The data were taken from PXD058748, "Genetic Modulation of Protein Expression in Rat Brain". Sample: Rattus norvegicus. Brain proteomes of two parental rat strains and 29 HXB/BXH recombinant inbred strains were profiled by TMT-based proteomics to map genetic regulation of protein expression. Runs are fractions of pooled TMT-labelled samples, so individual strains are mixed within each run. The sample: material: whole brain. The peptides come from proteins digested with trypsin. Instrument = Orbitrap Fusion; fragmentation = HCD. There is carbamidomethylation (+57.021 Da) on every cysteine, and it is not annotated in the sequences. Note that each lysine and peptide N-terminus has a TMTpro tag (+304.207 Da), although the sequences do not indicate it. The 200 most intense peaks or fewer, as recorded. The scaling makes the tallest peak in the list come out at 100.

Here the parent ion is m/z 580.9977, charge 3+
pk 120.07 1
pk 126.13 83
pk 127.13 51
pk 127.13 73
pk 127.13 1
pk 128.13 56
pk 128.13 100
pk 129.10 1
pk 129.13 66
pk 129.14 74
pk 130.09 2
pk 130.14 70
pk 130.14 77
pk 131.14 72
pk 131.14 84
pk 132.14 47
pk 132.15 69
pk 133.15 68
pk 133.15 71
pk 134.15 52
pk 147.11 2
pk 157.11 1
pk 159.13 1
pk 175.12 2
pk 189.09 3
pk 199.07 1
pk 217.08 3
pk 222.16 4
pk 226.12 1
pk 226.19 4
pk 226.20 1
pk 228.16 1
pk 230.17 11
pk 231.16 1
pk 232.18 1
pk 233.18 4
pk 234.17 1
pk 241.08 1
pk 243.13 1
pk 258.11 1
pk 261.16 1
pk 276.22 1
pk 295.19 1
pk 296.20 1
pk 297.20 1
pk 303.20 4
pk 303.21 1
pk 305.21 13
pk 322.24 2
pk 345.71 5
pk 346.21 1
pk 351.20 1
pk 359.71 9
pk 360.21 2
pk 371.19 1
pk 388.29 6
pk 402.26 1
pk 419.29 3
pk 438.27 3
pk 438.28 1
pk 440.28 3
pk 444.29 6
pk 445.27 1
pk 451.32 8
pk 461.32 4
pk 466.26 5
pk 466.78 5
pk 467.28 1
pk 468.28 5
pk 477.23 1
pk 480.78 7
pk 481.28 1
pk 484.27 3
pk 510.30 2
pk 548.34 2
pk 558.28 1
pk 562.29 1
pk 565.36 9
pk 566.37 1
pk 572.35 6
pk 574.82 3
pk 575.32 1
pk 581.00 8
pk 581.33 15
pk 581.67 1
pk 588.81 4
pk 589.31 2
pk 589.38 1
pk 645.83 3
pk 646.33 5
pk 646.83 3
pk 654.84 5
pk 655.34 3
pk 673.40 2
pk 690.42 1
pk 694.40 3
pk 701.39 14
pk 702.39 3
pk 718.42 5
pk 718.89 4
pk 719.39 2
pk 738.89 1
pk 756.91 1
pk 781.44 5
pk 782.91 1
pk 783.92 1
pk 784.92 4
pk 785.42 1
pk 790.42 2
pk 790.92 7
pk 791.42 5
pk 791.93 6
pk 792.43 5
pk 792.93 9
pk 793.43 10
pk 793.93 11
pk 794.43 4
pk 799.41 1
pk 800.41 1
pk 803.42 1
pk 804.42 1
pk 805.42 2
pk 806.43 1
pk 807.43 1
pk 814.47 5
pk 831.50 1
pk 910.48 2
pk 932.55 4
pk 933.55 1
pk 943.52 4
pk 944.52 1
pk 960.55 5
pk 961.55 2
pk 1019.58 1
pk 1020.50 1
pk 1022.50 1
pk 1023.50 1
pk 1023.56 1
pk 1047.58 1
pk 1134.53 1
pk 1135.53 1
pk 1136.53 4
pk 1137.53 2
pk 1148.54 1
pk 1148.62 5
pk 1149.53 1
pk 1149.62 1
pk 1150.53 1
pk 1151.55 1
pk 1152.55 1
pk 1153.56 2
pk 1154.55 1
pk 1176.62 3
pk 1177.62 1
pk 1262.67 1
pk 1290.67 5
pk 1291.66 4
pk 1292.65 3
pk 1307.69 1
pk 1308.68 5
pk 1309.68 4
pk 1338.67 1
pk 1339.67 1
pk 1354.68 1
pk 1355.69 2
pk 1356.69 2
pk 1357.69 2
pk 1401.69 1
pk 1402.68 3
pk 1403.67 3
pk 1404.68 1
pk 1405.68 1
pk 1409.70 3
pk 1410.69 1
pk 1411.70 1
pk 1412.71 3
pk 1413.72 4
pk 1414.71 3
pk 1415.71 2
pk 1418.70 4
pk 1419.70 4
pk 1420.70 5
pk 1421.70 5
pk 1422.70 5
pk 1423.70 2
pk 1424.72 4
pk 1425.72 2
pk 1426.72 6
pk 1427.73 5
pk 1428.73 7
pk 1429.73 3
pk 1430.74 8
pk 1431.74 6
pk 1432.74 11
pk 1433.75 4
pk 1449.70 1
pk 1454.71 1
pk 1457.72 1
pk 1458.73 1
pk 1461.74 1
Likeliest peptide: RQELESENK [0.99]
Chemical formula: C61[13C]14H127N17[15N]4O25; Calculated monoisotopic mass: 1739.9663 Da; Precursor mass error: +2.8 ppm; Share of listed intensity explained: 77%; Backbone bonds with an ion: 8 of 8; Residues whose order the peaks leave open: none
Assigned peaks: [(128.13, "reporter ion"), (131.14, "reporter ion"), (126.13, "reporter ion"), (130.14, "reporter ion"), (129.14, "reporter ion"), (127.13, "reporter ion"), (131.14, "reporter ion"), (133.15, "reporter ion"), (130.14, "reporter ion"), (132.15, "reporter ion"), (133.15, "reporter ion"), (129.13, "reporter ion"), (128.13, "reporter ion"), (134.15, "reporter ion"), (127.13, "reporter ion"), (132.14, "reporter ion"), (581.33, "precursor³⁺+i"), (701.39, "b(3)-NH3"), (305.21, "whole tag"), (565.36, "y(2)"), (359.71, "b(3)²⁺"), (451.32, "y(1)"), (581.00, "precursor³⁺"), (480.78, "b(5)²⁺"), (572.35, "b(2)-NH3"), (960.55, "b(5)"), (1148.62, "a(7)"), (814.47, "b(4)-NH3"), (781.44, "y(4)"), (1290.67, "b(8)"), (718.42, "b(3)"), (461.32, "b(1)"), (943.52, "b(5)-NH3"), (932.55, "a(5)"), (588.81, "b(7)²⁺"), (1291.66, "b(8)+i"), (702.39, "b(3)-NH3+i"), (645.83, "b(8)²⁺"), (1176.62, "b(7)"), (694.40, "y(3)"), (360.21, "b(3)²⁺+i"), (910.48, "y(5)"), (589.31, "b(7)²⁺+i"), (961.55, "b(5)+i"), (548.34, "y(2)-NH3"), (127.13, "reporter ion"), (371.19, "QEL internal"), (581.67, "precursor³⁺+2i"), (1177.62, "b(7)+i"), (690.42, "a(3)"), (1149.62, "a(7)+i"), (231.16, "b(1)²⁺"), (944.52, "b(5)-NH3+i"), (1019.58, "a(6)"), (351.20, "b(3)-NH3²⁺"), (831.50, "b(4)"), (933.55, "a(5)+i"), (481.28, "b(5)²⁺+i"), (1262.67, "a(8)"), (1023.56, "y(6)"), (1047.58, "b(6)"), (566.37, "y(2)+i"), (589.38, "b(2)"), (295.19, "b(2)²⁺")]